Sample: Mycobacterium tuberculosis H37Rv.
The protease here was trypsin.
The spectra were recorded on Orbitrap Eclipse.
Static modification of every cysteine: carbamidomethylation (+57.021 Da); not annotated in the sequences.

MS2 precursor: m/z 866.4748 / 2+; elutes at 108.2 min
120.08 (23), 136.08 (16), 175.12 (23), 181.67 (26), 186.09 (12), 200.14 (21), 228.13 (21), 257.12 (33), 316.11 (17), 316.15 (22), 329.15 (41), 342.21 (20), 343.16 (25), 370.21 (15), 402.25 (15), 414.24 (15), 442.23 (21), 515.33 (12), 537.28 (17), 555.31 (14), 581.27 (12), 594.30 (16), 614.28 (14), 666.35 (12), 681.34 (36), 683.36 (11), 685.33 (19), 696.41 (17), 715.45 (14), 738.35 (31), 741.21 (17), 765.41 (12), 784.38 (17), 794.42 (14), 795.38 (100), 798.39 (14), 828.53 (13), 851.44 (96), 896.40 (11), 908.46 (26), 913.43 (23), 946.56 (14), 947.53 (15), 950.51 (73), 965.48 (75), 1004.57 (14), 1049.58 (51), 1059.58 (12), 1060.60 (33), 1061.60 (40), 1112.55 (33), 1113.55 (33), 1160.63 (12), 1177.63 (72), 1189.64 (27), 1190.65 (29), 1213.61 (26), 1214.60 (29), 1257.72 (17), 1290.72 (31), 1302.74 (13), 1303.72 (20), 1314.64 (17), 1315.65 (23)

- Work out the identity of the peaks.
    175.12 y1 +R
  537.28 y4 +FQS
  594.30 y5 +G
  681.34 y6 +S
  794.42 y7 +L
  851.44 y8 +G
  950.51 y9 +V
  1049.58 y10 +V
  1177.63 y11 +Q
  1290.72 y12 +L
  329.15 b3 +VDN
  442.23 b4 +L
  555.31 b5 +L
  666.35 b6-17
  765.41 b7-17
  414.24 a4
  343.16 internal-DNL
  120.08 imm. F

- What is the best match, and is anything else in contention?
  1. VDNLLQVVGLSGFQSR, very high

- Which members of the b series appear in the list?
  b3, b4 and b5.

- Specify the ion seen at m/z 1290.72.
  That's y12 at m/z 1290.72, in other words the last 12 residues (LQVVGLSGFQSR), charge 1+.